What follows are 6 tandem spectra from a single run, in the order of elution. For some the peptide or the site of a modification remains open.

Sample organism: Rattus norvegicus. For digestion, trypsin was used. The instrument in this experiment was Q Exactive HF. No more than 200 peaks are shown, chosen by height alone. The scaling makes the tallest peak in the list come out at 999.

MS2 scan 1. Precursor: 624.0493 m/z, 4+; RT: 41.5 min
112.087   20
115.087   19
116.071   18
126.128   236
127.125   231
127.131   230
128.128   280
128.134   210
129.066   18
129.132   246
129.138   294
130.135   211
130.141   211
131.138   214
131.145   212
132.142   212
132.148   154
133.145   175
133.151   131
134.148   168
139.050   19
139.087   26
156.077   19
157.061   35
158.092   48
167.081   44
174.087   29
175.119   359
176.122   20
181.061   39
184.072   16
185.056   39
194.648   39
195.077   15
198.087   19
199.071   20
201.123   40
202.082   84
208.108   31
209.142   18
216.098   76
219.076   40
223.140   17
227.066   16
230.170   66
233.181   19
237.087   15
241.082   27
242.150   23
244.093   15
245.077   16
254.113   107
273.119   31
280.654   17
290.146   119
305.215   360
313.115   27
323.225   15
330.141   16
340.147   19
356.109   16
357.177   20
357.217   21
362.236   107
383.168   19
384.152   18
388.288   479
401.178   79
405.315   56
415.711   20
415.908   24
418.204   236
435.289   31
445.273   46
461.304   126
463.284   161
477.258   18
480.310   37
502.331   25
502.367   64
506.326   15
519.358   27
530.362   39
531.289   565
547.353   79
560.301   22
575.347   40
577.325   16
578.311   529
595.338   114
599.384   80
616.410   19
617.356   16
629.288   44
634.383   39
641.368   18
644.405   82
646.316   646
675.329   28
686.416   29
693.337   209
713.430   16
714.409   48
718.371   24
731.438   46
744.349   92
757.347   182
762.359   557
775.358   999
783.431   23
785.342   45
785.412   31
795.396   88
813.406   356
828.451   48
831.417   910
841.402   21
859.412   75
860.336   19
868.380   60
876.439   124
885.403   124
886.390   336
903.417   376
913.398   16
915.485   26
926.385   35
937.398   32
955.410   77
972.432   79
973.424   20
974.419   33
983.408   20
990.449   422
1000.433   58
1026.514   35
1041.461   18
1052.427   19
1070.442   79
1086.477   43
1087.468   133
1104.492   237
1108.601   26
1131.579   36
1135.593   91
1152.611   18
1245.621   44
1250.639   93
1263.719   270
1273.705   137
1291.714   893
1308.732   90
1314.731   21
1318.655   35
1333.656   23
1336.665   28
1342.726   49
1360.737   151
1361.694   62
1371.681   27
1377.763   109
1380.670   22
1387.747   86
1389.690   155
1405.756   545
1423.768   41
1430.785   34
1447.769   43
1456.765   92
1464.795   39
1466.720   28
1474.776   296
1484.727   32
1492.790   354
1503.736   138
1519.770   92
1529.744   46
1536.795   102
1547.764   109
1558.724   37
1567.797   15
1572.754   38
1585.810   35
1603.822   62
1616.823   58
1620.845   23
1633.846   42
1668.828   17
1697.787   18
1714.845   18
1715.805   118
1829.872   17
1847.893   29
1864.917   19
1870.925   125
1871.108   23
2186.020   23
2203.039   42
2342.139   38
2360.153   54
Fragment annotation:
Imm-R-NH3 112.087
reporter 126.128
reporter 127.125
reporter 127.131
reporter 128.128
reporter 128.134
reporter 129.132
reporter 129.138
reporter 130.135
reporter 130.141
reporter 131.138
reporter 131.145
reporter 132.142
reporter 132.148
reporter 133.145
reporter 133.151
reporter 134.148
y1-NH3 158.092
internal NS-CO 174.087
y1 175.119
y1 13C 176.122
internal NS-H2O 184.072
internal SQ-H2O 198.087
internal NS 202.082
internal SQ 216.098
internal ED-H2O 227.066
internal LQ 242.150
internal QD 244.093
internal ED 245.077
y2-NH3 273.119
y2 290.146
tag ion 305.215
internal NSQ 330.141
internal DLQ 357.177
b1 362.236
y3-NH3 401.178
y3 418.204
a2 435.289
b2-H2O 445.273
b2 463.284
internal PK[+304.2071]-CO 502.367
internal K[+304.2071]N-CO 519.358
internal PK[+304.2071] 530.362
y4 531.289
internal K[+304.2071]N 547.353
b3-H2O 560.301
b3 578.311
y5-NH3 629.288
internal K[+304.2071]NS 634.383
internal PK[+304.2071]N 644.405
y5 646.316
b4-H2O 675.329
b4 693.337
internal PK[+304.2071]NS 731.438
y6-H2O 757.347
b5-H3PO4 762.359
y6 775.358
b6-H3PO4 859.412
b5 860.336
y7-H2O 885.403
y7-NH3 886.390
y7 903.417
y8-H2O 972.432
y8 990.449
y9-H2O 1086.477
y9-NH3 1087.468
y9 1104.492
b7-H3PO4 1291.714
a7 1361.694
b7-H2O 1371.681
b7 1389.690
b8-H3PO4 1405.756
b9-H3PO4 1492.790
b8 1503.736
y10-NH3 1519.770
y10 1536.795
b9-H2O 1572.754
y11-NH3 1616.823
b10-H3PO4 1620.845
y11 1633.846
b11-H2O 1829.872
b12-H3PO4 1864.917
b14-H2O 2186.020
Shortlist:
1) [+304.2071]-GTDDS[+79.9663]PK[+304.2071]NSQEDLQDR (very strong, 99%)
PTMs: a TMTpro tag on the N-terminus, phosphorylation on S5 and a TMTpro tag on K7

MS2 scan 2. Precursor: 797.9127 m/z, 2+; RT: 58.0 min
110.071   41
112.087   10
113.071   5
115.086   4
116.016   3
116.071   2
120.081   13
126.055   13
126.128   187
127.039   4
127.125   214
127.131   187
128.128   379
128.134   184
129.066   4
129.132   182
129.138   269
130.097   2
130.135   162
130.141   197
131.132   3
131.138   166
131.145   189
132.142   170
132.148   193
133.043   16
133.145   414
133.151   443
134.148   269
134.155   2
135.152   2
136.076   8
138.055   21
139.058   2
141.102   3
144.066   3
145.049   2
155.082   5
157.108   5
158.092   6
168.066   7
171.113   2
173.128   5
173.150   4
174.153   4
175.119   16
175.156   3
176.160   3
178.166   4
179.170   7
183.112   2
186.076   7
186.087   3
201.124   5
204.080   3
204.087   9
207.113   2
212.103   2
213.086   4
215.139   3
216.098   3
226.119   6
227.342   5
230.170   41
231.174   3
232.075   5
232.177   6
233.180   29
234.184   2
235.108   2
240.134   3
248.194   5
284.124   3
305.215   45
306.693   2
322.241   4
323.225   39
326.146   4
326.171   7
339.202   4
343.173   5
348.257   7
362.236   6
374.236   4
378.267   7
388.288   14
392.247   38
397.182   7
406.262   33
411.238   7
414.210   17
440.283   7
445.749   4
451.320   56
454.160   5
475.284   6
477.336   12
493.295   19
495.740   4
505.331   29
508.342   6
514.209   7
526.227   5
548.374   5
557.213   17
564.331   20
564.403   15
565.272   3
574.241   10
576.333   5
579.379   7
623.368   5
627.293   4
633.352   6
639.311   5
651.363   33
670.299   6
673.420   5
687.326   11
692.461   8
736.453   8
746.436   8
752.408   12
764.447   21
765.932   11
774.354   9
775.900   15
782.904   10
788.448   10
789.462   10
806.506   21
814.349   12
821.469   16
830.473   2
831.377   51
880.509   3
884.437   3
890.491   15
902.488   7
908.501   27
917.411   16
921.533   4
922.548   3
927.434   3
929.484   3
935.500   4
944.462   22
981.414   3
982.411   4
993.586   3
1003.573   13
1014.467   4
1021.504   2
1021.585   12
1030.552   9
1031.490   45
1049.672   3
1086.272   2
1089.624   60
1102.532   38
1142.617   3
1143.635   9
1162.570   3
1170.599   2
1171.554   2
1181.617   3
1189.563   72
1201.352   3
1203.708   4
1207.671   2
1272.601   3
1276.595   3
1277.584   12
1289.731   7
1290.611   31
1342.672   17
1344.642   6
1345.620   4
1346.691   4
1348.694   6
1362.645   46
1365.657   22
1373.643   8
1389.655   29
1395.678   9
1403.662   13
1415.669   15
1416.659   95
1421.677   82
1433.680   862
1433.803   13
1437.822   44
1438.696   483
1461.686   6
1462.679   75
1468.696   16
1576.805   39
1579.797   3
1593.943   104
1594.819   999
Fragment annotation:
Imm-R-NH3 112.087
reporter 126.128
reporter 127.125
reporter 127.131
reporter 128.128
reporter 128.134
reporter 129.132
reporter 129.138
reporter 130.135
reporter 130.141
reporter 131.132
reporter 131.138
reporter 131.145
reporter 132.142
reporter 132.148
Imm-C(cam) 133.043
reporter 133.145
reporter 133.151
reporter 134.148
reporter 134.155
reporter 135.152
y1-H2O 157.108
y1-NH3 158.092
y1 175.119
tag ion 305.215
y3-NH3 326.146
y3 343.173
a1 378.267
y4-NH3 397.182
b1 406.262
y4 414.210
b2-H2O 475.284
b2 493.295
y5-NH3 557.213
b3 564.331
y5 574.241
a4 623.368
b4-H2O 633.352
b4 651.363
y6-NH3 670.299
y6 687.326
a5 736.453
b5-H2O 746.436
b5 764.447
y7 774.354
y8-NH3 814.349
b6 821.469
y8 831.377
a7 880.509
b7-H2O 890.491
b7 908.501
y9-NH3 927.434
y9 944.462
a8 993.586
b8-H2O 1003.573
y10-NH3 1014.467
b8 1021.585
y10 1031.490
y11 1102.532
y12-H2O 1171.554
b9 1181.617
y12 1189.563
p 1594.819
Shortlist:
1) [+304.2071]-TSASIGSLC[+57.0215]AD[-18.0106]AR (weak, 40%)

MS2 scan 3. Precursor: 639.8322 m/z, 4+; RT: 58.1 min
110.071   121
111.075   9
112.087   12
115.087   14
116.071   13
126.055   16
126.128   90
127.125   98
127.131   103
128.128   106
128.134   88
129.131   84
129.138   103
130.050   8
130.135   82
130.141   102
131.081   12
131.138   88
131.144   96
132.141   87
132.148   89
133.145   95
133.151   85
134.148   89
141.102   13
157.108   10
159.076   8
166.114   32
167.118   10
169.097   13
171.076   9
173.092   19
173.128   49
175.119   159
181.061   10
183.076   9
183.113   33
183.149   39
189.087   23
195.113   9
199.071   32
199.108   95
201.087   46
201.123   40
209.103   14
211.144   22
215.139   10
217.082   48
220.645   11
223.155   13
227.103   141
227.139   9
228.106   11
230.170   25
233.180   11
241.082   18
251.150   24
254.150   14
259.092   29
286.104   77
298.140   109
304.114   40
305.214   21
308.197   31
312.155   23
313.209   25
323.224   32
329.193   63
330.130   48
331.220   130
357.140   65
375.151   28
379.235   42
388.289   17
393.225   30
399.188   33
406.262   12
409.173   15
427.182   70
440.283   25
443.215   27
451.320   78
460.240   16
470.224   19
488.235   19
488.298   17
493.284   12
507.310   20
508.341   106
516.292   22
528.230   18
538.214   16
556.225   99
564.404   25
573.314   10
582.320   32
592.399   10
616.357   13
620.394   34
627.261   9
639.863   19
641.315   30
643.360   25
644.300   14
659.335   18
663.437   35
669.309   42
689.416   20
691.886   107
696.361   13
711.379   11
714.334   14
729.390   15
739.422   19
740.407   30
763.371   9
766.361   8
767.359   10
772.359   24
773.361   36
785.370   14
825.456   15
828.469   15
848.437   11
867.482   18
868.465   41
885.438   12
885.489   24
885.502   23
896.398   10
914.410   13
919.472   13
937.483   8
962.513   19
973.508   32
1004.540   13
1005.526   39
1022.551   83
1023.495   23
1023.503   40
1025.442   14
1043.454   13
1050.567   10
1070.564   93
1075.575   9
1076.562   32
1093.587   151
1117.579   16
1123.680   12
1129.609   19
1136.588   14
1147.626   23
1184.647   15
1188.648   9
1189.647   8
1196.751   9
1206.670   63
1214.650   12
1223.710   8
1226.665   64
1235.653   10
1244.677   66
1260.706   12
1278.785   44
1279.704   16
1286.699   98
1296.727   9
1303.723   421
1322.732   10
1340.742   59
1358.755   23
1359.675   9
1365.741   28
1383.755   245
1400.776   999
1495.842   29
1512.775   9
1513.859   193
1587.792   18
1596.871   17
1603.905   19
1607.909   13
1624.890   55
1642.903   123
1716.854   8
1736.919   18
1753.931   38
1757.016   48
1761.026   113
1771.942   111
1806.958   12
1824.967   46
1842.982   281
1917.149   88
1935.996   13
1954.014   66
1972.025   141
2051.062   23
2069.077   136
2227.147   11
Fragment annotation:
Imm-H 110.071
Imm-H 13C 111.075
Imm-R-NH3 112.087
reporter 126.128
reporter 127.125
reporter 127.131
reporter 128.128
reporter 128.134
reporter 129.131
reporter 129.138
reporter 130.135
reporter 130.141
internal SA-CO 131.081
reporter 131.138
reporter 131.144
reporter 132.141
reporter 132.148
reporter 133.145
reporter 133.151
reporter 134.148
internal AP-CO 141.102
y1-H2O 157.108
internal SA 159.076
y2^2 166.114
internal PP-CO 167.118
internal AP 169.097
internal EA-CO 173.092
a2 173.128
y1 175.119
internal EA-H2O 183.076
b2-H2O 183.113
internal LP-CO 183.149
internal SE-CO 189.087
internal PP 195.113
internal SE-H2O 199.071
internal PE-CO 199.108
internal EA 201.087
b2 201.123
internal AH 209.103
internal LP 211.144
internal IT 215.139
internal SE 217.082
internal PE 227.103
internal PE 13C 228.106
internal EE-H2O 241.082
internal EE 259.092
internal SES-H2O 286.104
internal APE 298.140
internal SES 304.114
internal LPP 308.197
b3-H2O 312.155
y2-H2O 313.209
internal EAE 330.130
y2 331.220
internal SESA 375.151
internal PPIA 379.235
b4-H2O 399.188
internal PEAE 427.182
internal AEEL 443.215
a5 460.240
b5-H2O 470.224
b5 488.235
internal PPIAH 516.292
internal PEAEE 556.225
internal PPIAHG 573.314
internal PEAEEL 669.309
y13-H2O^2 691.886
b7 714.334
y6-H2O 739.422
y6-NH3 740.407
b8-H2O 767.359
b8 785.370
y7 828.469
y8-H2O 867.482
y8-NH3 868.465
y8 885.489
b9-H2O 896.398
b9 914.410
y9-H2O 1004.540
y9 1022.551
b10-H2O 1025.442
b10 1043.454
y20^2 1070.564
y10-H2O 1075.575
y10-NH3 1076.562
y10 1093.587
y11 1206.670
y12-NH3 1286.699
y12 1303.723
y13-NH3 1383.755
y13 1400.776
y14-H2O 1495.842
y14 1513.859
y15-H2O 1624.890
y15 1642.903
y16-H2O 1753.931
y16 1771.942
y17-H2O 1824.967
y17 1842.982
y18-H2O 1954.014
y18 1972.025
y19-H2O 2051.062
y19 2069.077
y21 2227.147
Shortlist:
1) ISESAPEAEELPPIAHGAPITDRR (very strong, 99%)
PTMs: none | From protein: Protein IMPACT (Impact, Q5GFD9) | Taxon: Rattus norvegicus

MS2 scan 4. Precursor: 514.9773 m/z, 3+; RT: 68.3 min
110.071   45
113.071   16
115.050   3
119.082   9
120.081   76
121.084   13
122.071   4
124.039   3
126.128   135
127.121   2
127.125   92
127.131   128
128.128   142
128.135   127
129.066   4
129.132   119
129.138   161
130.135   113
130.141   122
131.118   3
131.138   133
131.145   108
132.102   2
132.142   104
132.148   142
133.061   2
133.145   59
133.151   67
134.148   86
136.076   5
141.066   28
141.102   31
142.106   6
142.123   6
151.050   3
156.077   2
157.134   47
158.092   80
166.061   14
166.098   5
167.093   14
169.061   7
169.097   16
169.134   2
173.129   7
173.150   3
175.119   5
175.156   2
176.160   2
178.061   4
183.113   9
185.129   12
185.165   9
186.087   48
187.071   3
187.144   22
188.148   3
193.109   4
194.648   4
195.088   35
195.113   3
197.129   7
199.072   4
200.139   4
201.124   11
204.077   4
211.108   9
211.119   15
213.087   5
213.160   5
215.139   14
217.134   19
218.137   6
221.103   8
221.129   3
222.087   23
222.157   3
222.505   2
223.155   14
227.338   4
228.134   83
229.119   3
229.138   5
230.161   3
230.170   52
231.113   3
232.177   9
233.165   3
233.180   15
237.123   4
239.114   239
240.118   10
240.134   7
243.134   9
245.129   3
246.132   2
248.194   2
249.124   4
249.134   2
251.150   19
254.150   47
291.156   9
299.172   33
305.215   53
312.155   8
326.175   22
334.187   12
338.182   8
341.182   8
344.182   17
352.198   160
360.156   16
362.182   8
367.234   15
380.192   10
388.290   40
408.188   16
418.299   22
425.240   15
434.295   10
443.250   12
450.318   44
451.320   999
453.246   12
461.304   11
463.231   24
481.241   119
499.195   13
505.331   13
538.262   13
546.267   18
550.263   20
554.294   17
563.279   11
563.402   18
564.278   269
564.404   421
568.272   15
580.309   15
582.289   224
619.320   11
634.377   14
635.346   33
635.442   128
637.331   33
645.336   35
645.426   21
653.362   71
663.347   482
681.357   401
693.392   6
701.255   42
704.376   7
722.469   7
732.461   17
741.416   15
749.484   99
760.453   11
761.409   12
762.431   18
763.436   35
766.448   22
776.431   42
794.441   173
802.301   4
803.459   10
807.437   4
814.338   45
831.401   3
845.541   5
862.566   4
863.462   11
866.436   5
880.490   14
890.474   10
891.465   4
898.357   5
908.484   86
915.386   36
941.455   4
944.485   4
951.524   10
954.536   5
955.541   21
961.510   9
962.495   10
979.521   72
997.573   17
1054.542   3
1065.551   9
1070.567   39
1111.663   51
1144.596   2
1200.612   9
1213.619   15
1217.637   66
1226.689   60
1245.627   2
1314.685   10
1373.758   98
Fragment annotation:
Imm-H 110.071
reporter 126.128
reporter 127.121
reporter 127.125
reporter 127.131
reporter 128.128
reporter 128.135
reporter 129.132
reporter 129.138
reporter 130.135
reporter 130.141
reporter 131.138
reporter 131.145
reporter 132.142
reporter 132.148
reporter 133.145
reporter 133.151
reporter 134.148
internal AL-CO 157.134
internal NA-CO 158.092
internal TV-CO 173.129
internal TV-H2O 183.113
internal AL 185.129
internal VI-CO 185.165
internal NA 186.087
internal IN-CO 200.139
internal TV 201.124
a2 211.119
internal VI 213.160
internal IE-CO 215.139
b2-H2O 221.103
internal HI-CO 223.155
internal IN 228.134
internal IN 13C 229.138
b2 239.114
b2 13C 240.118
internal IE 243.134
internal HI 251.150
internal INA 299.172
tag ion 305.215
b3-H2O 334.187
b6^2 341.182
internal IET 344.182
b3 352.198
internal HIE-H2O 362.182
internal HIE 380.192
y1-NH3 434.295
internal IETV 443.250
y1 451.320
a4 453.246
b4-H2O 463.231
b4 481.241
a5 554.294
b5-H2O 564.278
y2 564.404
b5 582.289
y3 635.442
a6 653.362
b6-H2O 663.347
b6 681.357
y4-NH3 732.461
y4 749.484
a7 766.448
b7-H2O 776.431
b7 794.441
y5-NH3 845.541
y5 862.566
a8 880.490
b8-H2O 890.474
b8-NH3 891.465
b8 908.484
a9 951.524
b9-H2O 961.510
b9-NH3 962.495
b9 979.521
Shortlist:
1) THIETVINALK[+304.2071] (very strong, 99%)
PTMs: a TMTpro tag on K11 | From protein: AP-2 complex subunit alpha-2 (Ap2a2, P18484) | Taxon: Rattus norvegicus

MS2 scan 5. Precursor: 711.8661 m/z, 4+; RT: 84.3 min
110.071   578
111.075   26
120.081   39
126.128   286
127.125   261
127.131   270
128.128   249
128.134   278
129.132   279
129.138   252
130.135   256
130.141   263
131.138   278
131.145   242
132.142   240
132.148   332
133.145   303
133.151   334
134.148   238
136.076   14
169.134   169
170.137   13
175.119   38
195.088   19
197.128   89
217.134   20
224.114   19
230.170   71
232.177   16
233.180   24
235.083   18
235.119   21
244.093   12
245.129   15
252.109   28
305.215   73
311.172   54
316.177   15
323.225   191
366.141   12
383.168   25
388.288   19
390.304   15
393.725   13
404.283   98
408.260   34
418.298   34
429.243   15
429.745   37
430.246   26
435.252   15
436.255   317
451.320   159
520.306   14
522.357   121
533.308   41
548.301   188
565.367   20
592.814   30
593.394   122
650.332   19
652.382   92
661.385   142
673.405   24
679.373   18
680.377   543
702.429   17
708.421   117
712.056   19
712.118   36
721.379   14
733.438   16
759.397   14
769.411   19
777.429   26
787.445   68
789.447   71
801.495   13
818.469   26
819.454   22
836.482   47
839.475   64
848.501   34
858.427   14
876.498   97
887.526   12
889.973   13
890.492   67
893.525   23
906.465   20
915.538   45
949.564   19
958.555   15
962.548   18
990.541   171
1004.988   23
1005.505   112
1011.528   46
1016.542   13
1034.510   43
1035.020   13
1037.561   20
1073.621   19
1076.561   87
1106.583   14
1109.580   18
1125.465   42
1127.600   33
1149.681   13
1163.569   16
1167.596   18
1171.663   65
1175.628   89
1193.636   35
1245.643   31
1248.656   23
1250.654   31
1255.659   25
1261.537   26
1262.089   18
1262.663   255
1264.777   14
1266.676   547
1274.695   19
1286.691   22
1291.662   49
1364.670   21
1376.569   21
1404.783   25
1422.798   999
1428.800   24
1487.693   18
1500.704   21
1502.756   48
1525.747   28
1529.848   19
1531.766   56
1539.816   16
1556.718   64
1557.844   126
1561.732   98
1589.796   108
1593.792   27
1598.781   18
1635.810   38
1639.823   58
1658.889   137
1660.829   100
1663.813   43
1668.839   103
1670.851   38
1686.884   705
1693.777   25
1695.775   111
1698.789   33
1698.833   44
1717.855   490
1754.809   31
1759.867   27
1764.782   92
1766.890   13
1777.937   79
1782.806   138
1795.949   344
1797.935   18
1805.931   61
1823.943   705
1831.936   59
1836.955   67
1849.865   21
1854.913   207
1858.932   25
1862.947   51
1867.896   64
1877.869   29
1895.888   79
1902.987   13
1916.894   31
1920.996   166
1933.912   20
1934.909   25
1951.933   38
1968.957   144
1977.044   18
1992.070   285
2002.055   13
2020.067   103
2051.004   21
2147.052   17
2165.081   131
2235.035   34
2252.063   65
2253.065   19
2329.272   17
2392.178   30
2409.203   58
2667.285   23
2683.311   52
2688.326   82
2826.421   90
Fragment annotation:
Imm-H 110.071
Imm-H 13C 111.075
Imm-F 120.081
reporter 126.128
reporter 127.125
reporter 127.131
reporter 128.128
reporter 128.134
reporter 129.132
reporter 129.138
reporter 130.135
reporter 130.141
reporter 131.138
reporter 131.145
reporter 132.142
reporter 132.148
reporter 133.145
reporter 133.151
reporter 134.148
tag ion 305.215
internal PVN 311.172
a1 408.260
b1 436.255
y1 451.320
y2 522.357
b2 533.308
b8^2 592.814
y3 593.394
a3 652.382
b3 680.377
y4 708.421
b4 777.429
y5-H2O 818.469
y5-NH3 819.454
y5 836.482
a5 848.501
b5 876.498
y6 949.564
a6 962.548
b6 990.541
b16^2 1004.988
y17^2 1034.510
y17^2 13C 1035.020
b7-H2O 1109.580
b7 1127.600
y8 1149.681
b8-NH3 1167.596
b9 1255.659
y9 1286.691
y11 1502.756
y12 1589.796
y13 1660.829
b13 1695.775
y14 1717.855
a14 1754.809
b14-H2O 1764.782
b14 1782.806
y15 1854.913
a15 1867.896
b15-H2O 1877.869
b15 1895.888
y16-NH3 1951.933
y16 1968.957
y17-NH3 2051.004
y18-H2O 2147.052
y18 2165.081
b18-NH3 2235.035
b18 2252.063
b18 13C 2253.065
y20-NH3 2392.178
y20 2409.203
Shortlist:
1) [+304.2071]-MPFPVNHGASSEDSLLQDAAK[+304.2071] + a sodium ion in place of a proton (+21.982 Da) (site open) (strong, 90%)
From protein: Ubiquitin carboxyl-terminal hydrolase isozyme L1 (Uchl1, Q00981) | Taxon: Rattus norvegicus

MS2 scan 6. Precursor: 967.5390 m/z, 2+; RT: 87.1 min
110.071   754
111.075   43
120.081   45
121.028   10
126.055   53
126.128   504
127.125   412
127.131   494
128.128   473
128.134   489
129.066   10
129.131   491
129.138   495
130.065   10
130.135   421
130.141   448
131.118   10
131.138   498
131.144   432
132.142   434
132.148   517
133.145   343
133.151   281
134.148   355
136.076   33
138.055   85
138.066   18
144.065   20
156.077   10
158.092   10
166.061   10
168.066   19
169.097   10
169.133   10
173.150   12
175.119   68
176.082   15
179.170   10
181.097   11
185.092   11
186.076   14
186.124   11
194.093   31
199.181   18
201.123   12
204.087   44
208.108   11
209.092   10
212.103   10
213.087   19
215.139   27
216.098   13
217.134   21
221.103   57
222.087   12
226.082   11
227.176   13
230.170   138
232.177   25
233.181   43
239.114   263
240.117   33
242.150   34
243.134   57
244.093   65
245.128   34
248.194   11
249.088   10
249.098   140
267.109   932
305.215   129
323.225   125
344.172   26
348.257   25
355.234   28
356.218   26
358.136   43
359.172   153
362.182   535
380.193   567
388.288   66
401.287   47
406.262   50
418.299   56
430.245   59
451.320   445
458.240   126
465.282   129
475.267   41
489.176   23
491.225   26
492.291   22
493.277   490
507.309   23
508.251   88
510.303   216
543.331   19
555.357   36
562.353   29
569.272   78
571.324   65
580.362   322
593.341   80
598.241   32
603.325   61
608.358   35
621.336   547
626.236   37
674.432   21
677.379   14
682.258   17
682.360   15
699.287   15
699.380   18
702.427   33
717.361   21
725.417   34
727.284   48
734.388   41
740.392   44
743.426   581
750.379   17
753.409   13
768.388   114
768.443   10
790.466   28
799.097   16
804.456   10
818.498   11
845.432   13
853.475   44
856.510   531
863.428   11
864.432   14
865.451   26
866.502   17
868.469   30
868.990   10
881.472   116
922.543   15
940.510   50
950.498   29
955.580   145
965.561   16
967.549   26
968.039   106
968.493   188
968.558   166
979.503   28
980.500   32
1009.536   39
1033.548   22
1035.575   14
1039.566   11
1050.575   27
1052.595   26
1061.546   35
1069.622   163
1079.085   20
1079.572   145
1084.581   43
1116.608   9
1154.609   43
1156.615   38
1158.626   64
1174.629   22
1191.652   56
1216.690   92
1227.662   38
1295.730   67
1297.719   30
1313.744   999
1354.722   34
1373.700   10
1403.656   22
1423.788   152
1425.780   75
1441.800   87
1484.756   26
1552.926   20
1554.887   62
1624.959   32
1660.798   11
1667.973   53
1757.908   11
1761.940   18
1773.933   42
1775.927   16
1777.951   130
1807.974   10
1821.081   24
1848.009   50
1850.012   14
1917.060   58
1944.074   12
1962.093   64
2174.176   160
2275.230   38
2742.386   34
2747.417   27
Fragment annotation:
Imm-H 110.071
Imm-H 13C 111.075
Imm-F 120.081
reporter 126.128
reporter 127.125
reporter 127.131
reporter 128.128
reporter 128.134
reporter 129.131
reporter 129.138
reporter 130.135
reporter 130.141
reporter 131.138
reporter 131.144
reporter 132.142
reporter 132.148
reporter 133.145
reporter 133.151
reporter 134.148
Imm-Y 136.076
internal LL-CO 199.181
internal EL-CO 215.139
internal PF-CO 217.134
internal LL 227.176
a2 239.114
a2 13C 240.117
internal LQ 242.150
internal EL 243.134
internal PF 245.128
b2-H2O 249.098
b2 267.109
tag ion 305.215
internal LLQ 355.234
internal ELL 356.218
internal PFN 359.172
b3-H2O 362.182
b3 380.193
y1 451.320
internal PFNV 458.240
a4 465.282
b4-H2O 475.267
b4 493.277
y2-H2O 562.353
internal PFNVL 571.324
y2 580.362
a5 593.341
b5-H2O 603.325
b5 621.336
y3-H2O 725.417
internal PFNVLY 734.388
y3 743.426
y4 856.510
b7 865.451
y5 955.580
b8 979.503
b8 13C 980.500
y6-NH3 1052.595
b9-NH3 1061.546
y6 1069.622
b10-NH3 1174.629
b10 1191.652
y7 1216.690
y8-H2O 1295.730
y8 1313.744
b11 1354.722
y9-H2O 1423.788
y9 1441.800
y10 1554.887
y11 1667.973
Shortlist:
1) HELLQPFNVLYEK[+304.2071] (very strong, 99%)
PTMs: a TMTpro tag on K13 | From protein: Proliferation-associated protein 2G4 (Pa2g4, Q6AYD3) | Taxon: Rattus norvegicus